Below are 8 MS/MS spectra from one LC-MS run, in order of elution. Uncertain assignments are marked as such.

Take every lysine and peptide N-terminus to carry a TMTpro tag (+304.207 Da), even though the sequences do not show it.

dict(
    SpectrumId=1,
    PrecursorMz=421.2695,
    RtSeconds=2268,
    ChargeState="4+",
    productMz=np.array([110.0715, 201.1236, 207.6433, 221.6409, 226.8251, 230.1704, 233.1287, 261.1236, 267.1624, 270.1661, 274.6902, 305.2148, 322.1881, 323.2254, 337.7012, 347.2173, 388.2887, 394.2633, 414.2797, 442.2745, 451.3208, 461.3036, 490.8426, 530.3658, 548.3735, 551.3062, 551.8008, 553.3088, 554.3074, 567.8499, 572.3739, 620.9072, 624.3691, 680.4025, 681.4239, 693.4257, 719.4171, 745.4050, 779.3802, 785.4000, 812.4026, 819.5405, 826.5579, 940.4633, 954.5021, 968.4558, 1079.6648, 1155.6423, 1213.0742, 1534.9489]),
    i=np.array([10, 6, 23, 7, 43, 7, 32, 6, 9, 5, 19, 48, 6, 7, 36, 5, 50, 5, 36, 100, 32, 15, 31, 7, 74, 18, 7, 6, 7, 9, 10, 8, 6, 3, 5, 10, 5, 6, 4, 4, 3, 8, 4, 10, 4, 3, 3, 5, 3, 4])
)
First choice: not identified

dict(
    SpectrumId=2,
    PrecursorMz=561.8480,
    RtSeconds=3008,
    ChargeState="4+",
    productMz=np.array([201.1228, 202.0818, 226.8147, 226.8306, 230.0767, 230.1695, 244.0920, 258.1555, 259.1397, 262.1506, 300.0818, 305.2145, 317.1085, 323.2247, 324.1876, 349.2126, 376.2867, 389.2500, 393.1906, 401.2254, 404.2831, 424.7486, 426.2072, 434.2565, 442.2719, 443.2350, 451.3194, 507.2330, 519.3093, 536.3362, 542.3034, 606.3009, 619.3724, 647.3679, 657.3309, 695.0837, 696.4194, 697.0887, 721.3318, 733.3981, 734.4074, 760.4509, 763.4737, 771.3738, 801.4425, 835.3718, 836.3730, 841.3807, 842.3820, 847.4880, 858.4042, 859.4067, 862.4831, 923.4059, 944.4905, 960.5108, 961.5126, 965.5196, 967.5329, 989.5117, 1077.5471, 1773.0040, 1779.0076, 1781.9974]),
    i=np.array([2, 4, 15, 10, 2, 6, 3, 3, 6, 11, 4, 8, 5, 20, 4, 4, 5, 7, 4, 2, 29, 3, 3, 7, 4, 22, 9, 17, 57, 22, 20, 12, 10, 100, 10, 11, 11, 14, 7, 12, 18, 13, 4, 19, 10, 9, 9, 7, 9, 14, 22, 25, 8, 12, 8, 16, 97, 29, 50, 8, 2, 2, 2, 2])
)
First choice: unknown

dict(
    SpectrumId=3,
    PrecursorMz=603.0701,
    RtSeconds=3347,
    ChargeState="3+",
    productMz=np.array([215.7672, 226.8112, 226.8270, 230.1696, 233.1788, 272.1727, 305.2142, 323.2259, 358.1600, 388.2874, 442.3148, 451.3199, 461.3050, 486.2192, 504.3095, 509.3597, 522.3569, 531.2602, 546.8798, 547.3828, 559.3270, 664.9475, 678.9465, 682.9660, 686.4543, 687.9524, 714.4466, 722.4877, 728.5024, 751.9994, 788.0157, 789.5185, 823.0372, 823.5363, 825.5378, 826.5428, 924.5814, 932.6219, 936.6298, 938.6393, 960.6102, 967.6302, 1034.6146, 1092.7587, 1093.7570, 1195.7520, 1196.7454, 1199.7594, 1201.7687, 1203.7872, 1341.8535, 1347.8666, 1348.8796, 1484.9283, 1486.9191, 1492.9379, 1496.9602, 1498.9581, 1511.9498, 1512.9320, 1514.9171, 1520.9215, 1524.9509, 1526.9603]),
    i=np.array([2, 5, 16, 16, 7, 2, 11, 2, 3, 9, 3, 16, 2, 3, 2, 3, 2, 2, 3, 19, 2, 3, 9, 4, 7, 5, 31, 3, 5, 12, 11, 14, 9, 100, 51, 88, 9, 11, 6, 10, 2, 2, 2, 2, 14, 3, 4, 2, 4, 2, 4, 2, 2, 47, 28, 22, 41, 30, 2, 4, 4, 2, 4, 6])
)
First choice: unidentified

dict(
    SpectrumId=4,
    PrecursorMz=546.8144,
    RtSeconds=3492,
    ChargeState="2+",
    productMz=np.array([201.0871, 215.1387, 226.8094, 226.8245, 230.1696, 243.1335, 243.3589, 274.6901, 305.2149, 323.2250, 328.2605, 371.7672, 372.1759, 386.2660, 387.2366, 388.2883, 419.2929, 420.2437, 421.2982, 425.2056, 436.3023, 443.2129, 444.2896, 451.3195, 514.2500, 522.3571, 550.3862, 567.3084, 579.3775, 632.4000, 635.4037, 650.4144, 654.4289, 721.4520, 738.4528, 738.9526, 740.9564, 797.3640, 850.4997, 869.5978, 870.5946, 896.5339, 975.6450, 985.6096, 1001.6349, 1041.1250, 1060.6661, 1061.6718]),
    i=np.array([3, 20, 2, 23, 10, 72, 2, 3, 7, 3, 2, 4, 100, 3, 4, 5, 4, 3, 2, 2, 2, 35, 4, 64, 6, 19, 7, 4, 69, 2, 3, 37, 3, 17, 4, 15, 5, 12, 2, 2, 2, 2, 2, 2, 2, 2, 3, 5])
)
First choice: no peptide assigned

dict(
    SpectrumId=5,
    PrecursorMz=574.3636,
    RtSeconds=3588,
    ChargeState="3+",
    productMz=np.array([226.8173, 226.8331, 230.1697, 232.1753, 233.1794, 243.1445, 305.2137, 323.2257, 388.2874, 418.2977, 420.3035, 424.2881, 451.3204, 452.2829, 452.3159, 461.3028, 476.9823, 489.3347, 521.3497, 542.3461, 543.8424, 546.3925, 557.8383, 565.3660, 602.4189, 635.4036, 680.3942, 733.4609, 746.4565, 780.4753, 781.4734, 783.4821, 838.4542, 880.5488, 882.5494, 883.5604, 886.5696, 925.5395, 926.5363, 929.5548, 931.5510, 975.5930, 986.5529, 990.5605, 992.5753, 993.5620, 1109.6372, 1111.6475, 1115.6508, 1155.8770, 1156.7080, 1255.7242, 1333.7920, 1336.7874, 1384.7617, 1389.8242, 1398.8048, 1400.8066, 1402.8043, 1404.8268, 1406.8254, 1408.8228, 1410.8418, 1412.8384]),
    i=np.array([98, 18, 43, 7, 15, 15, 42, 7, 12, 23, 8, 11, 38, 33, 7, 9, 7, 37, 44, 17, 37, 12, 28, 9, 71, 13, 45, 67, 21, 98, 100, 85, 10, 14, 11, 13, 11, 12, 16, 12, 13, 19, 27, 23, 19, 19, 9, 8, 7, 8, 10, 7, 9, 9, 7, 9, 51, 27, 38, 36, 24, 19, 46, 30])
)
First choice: FLDSAKK
Confidence: 0.75
Peak identities: cleaved tag (305.2137), a1 (424.2881), y1 (451.3204), b1 (452.2829), y4^2 (521.3497), b2 (565.3660), y6^2 (635.4036), b3 (680.3942), b5 (838.4542), y5 (1156.7080)

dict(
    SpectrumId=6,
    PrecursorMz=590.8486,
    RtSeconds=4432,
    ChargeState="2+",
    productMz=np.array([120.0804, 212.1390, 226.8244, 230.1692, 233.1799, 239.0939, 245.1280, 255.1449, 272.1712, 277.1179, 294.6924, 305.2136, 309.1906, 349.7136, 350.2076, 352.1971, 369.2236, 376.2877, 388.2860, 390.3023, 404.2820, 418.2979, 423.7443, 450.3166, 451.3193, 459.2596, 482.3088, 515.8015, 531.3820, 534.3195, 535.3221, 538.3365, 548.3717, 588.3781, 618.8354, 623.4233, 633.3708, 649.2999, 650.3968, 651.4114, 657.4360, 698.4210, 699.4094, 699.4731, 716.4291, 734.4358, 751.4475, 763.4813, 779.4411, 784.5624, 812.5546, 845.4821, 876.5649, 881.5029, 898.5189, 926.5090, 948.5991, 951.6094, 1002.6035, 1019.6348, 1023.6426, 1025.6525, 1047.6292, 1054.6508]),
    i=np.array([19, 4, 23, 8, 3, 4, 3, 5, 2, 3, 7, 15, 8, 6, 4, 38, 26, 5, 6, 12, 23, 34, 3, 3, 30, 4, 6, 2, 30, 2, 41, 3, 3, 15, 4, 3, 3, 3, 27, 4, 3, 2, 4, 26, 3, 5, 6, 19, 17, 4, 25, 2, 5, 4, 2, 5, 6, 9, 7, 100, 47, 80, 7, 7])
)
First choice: no peptide assigned
Seems to contain ions of: ILPALPPR, charge 2, m/z 590.89; its peaks: y2 (272.1712), y3 (369.2236), y4 (482.3088), b2 (531.3820), y6 (650.3968), b4 (699.4731), y7 (763.4813), b5 (812.5546)

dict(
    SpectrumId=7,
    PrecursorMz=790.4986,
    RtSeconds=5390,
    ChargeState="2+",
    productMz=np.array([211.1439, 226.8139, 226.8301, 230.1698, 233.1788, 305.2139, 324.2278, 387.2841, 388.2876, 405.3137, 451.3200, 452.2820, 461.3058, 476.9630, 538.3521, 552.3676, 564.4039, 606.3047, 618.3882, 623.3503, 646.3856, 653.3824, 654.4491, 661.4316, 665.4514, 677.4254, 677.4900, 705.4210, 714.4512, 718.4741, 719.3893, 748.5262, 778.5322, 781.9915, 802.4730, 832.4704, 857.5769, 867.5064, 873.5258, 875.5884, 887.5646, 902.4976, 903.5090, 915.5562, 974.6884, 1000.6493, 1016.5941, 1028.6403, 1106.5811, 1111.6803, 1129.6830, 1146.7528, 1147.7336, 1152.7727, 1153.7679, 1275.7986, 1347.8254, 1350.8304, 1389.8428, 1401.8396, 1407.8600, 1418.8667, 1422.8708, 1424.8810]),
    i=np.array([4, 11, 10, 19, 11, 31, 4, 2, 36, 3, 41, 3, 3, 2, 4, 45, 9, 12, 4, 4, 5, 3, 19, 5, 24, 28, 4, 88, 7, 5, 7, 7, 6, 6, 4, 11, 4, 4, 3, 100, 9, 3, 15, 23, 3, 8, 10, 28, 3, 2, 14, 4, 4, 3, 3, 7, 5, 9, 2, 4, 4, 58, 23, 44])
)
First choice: EDLGLALIK
Confidence: 0.75
Other possibilities: EDGLLALIK (prob. 0.05)
The peaks leave doubt about the order of one residue pair.
Peak identities (best match): cleaved tag (305.2139), y1 (451.3200), y2 (564.4039), y3 (677.4900), b4 (719.3893), y4 (748.5262), precursor-NH3^2 (781.9915), b5 (832.4704), b6 (903.5090), b7 (1016.5941), b8-H2O (1111.6803), b8 (1129.6830), y8 (1146.7528)

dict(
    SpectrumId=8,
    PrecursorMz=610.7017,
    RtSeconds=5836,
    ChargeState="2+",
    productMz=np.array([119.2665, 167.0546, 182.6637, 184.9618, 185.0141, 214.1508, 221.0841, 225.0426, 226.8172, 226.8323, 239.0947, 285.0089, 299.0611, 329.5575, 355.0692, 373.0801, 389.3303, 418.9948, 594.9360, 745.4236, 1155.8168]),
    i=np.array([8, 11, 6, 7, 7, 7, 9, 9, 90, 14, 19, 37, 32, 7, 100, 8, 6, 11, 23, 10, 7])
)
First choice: no reliable match

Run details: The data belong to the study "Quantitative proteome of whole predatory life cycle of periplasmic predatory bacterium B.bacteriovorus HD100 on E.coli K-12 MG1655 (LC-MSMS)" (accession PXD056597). Source species: Bdellovibrio bacteriovorus HD100. The sample: strain: HD100 and K-12 MG1655; material: cell pellet; genotype: wild type; medium: Ca/HEPES buffer. Proteolysis was carried out with trypsin. What were the spectra measured on? Orbitrap Fusion Lumos.